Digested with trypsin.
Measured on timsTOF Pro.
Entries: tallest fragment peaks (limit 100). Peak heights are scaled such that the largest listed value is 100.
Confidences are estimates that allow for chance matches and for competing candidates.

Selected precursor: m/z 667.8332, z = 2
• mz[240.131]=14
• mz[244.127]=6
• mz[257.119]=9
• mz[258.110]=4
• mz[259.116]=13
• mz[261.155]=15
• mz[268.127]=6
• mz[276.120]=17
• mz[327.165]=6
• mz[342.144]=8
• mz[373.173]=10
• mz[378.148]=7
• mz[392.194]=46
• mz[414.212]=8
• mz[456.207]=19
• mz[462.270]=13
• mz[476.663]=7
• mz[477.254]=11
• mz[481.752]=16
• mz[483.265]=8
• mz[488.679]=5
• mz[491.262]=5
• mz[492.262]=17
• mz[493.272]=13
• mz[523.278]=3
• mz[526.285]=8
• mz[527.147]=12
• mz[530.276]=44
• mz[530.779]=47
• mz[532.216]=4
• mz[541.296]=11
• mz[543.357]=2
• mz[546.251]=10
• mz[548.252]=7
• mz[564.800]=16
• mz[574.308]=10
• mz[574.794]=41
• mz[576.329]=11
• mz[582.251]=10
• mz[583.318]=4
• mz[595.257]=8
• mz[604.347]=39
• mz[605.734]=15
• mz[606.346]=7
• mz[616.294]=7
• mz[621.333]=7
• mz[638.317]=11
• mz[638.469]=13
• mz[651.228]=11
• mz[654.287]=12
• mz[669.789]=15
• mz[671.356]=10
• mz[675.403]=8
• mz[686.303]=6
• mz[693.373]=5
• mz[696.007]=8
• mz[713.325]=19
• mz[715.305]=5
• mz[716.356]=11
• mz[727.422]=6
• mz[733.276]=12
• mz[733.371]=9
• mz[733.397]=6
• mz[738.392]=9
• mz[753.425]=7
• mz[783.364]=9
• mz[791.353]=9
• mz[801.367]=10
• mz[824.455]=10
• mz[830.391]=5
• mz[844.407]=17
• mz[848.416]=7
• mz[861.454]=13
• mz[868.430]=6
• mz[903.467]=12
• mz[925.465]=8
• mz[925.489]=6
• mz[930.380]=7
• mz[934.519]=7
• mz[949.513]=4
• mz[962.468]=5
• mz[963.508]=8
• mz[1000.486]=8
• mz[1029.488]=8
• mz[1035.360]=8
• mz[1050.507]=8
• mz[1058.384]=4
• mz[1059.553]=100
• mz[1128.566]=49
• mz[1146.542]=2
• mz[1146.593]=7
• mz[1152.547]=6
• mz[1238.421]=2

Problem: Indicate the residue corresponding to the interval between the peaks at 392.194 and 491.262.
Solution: Observed 99.068, residue mass 99.068, matched to valine (V).

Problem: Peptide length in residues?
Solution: Length: 12 residues.

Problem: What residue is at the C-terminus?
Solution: Residue: lysine (K).

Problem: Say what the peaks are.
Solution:
261.155	y2 +NK
392.194	y3 +M
491.262	y4 +V
604.347	y5 +I
733.397	y6 +E
861.454	y7 +Q
481.752	y8++ +T
1059.553	y9 +P
530.276	y9++
1146.593	y10 +S
276.120	b3 +STS
373.173	b4 +P
844.407	b8
244.127	y2-NH3
716.356	y6-NH3
1128.566	y10-H2O
564.800	y10-H2O++
258.110	b3-H2O
456.207	b5-H2O
925.465	b9-H2O
327.165	internal PTQ
530.779	y9++ 13C

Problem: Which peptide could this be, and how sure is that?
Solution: STSPTQEIVMNK
ID confidence: 99%

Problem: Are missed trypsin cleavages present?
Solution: It has none.

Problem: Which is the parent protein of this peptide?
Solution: Peptidase family M28 (SAMN05444388_103440, A0A1M5LFZ9), residues 314 to 325.